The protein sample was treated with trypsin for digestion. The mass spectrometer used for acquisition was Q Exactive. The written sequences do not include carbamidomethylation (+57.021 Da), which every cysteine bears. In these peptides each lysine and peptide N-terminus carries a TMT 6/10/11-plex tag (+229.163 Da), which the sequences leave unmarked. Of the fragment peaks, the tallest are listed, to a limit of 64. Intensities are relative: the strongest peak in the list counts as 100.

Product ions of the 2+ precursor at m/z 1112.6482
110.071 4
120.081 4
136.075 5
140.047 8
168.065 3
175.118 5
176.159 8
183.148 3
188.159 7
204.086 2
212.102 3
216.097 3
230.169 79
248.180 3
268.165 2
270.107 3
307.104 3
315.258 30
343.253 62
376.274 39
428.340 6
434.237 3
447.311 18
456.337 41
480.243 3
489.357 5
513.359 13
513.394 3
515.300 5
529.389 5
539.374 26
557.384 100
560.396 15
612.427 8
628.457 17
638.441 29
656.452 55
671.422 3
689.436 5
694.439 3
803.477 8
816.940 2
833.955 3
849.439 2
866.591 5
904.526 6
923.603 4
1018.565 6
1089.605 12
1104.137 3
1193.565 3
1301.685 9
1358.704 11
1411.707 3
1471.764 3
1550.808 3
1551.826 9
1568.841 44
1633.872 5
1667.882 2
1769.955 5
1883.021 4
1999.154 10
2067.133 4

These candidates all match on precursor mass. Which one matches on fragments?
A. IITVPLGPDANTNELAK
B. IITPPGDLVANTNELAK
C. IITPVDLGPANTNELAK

A, IITVPLGPDANTNELAK. Matches among the b and y ions: 17 for A, 11 for B and 11 for C.

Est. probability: 0.99
Explained peaks:
y1: 376.27
y2: 447.31
y3: 560.40
y4: 689.44
y5: 803.48
y6: 904.53
y7: 1018.57
y8: 1089.61
y10: 1301.69
y11: 1358.70
y13: 1568.84
b1: 343.25
b2: 456.34
b3: 557.38
b4: 656.45
b6: 866.59
b7: 923.60
y4-18: 671.42
y13-17: 1551.83
b3-18: 539.37
b4-18: 638.44
a1: 315.26
a2: 428.34
a3: 529.39
a4: 628.46
prec-17(2+): 1104.14
NT internal: 216.10
PLG internal: 268.17
GPD internal: 270.11
PLGPD internal: 480.24
cleaved tag: 230.17